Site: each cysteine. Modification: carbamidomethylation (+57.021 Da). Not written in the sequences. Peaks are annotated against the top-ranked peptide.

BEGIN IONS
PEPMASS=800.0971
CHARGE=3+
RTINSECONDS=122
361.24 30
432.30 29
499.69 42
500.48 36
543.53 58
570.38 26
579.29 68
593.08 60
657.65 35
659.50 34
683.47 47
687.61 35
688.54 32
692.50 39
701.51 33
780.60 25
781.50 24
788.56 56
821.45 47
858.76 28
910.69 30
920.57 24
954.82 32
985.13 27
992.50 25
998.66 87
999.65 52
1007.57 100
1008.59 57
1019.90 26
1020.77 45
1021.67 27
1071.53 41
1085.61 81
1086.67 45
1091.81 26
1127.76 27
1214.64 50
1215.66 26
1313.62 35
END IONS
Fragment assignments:
mz,ion
659.50,y7
788.56,y8
998.66,y10
1085.61,y11
543.53,y11^2
1214.64,y12
858.76,y16^2
570.38,b6
683.47,b7
1071.53,b10
593.08,b11^2
1313.62,b12
657.65,b12^2
1019.90,b19^2
954.82,b18-H2O^2
999.65,y10 13C
1086.67,y11 13C
1215.66,y12 13C
Plausible peptides: {"IAQADALLM(ox)QLESPLESVLAAAK": 0.90}
PTMs: oxidation on M9 | Backbone bonds with an ion: 9 of 22 | Measured neutral mass: 2397.269 Da

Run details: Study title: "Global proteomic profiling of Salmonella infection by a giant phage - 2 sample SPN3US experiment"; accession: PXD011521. The peptides result from digestion with trypsin. Data acquired on LTQ Orbitrap Velos. The fragment scans are low resolution (about ±0.5 m/z).